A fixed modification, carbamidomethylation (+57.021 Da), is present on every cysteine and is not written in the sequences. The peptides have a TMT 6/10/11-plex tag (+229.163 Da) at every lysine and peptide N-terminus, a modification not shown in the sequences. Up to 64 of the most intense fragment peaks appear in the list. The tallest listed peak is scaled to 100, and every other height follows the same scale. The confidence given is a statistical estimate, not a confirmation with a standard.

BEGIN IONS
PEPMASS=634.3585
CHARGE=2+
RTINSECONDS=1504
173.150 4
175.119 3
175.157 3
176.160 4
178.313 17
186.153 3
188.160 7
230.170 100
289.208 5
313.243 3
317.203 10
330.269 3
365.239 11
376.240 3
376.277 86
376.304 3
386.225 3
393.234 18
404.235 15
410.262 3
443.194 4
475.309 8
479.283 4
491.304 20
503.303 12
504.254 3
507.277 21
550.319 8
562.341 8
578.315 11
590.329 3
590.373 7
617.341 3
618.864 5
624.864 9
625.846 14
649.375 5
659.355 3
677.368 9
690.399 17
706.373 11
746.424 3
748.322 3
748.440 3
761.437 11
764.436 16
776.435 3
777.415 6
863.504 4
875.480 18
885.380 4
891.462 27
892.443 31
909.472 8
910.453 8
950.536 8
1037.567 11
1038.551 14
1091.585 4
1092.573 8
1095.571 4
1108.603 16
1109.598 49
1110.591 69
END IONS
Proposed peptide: YNAGAADK - firm, 99%
Mods: only the fixed ones; Elemental formula: C50[13C]8H92N12[15N]2O17; Calculated mass: 1266.6974 Da; Backbone bonds with an ion: 6 of 7; Observed mass: 1266.702 Da; Order not fixed by the main ion series: G4-A5
Identified fragments: 230.170: whole tag | 365.239: a1 | 376.277: y1 | 393.234: b1 | 479.283: a2 | 491.304: y2 | 507.277: b2 | 550.319: a3 | 562.341: y3 | 578.315: b3 | 625.846: precursor-NH3^2+ | 690.399: y5 | 706.373: b5 | 761.437: y6 | 777.415: b6 | 875.480: y7 | 892.443: b7

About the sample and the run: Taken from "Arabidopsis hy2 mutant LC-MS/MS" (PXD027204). The analysed material came from Arabidopsis thaliana. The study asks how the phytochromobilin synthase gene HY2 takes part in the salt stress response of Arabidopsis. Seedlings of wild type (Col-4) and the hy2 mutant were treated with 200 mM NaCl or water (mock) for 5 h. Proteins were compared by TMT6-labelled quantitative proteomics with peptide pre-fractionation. Sample details: strain: Col-4; material: seedlings; genotype: wild type; medium: half-strength Murashige and Skoog, 1% sucrose, agar; fraction: 5. Proteins were subjected to digestion with trypsin. For these measurements the instrument was Orbitrap Fusion Lumos and fragmentation was done by HCD.